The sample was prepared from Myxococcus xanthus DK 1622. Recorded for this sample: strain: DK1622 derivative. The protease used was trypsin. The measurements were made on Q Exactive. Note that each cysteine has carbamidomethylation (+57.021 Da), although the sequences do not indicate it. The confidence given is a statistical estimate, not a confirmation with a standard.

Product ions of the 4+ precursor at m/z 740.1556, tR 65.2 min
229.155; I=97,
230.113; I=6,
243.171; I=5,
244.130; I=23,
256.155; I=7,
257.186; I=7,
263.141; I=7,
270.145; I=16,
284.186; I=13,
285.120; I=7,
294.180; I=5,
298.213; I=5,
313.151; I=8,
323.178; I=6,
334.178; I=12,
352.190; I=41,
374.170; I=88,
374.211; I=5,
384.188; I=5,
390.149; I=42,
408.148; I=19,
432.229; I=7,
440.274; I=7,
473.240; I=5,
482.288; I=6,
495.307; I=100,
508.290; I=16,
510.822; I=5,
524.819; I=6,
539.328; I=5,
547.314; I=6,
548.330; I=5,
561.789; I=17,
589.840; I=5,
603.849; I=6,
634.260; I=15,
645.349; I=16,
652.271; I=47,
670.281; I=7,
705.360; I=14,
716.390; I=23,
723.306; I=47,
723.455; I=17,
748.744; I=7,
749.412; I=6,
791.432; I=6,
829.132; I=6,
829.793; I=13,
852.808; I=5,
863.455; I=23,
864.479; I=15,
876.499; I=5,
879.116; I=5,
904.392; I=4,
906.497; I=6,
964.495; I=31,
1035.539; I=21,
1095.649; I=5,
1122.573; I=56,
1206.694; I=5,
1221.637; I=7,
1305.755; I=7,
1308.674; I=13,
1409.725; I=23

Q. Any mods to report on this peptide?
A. No, none.

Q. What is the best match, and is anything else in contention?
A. SGVSAALQARPLQGLVTSVSATFAHAYVR
Estimated probability: 99%
Not ruled out: none in contention

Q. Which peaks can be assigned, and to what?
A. 230.11 is internal SAA, 244.13 is b(3), 313.15 is b(4)-H2O, 323.18 is y(5) 2+, 334.18 is internal AYV, 384.19 is b(5)-H2O, 432.23 is y(7) 2+, 473.24 is b(6), 495.31 is internal RPLQ, 508.29 is y(4), 561.79 is y(10) 2+, 645.35 is y(5), 705.36 is y(13) 2+, 716.39 is y(6), 748.74 is y(21) 3+, 791.43 is y(22) 3+, 829.13 is y(23) 3+, 852.81 is y(24) 3+, 863.46 is y(7), 876.50 is y(25) 3+, 964.50 is y(8), 1035.54 is y(9), 1122.57 is y(10), 1221.64 is y(11), 1308.67 is y(12), 1409.73 is y(13)

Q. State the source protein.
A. TonB-dependent receptor (MXAN_7331, Q1CVX9), residues 649 to 677.

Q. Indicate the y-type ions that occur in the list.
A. y4, y5, y6, y7, y8, y9, y10, y11, y12, y13, y21, y22, y23, y24 and y25.

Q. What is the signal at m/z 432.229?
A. The identity of the m/z 432.229 peak is y(7) 2+: the last 7 residues (FAHAYVR), charge 2+.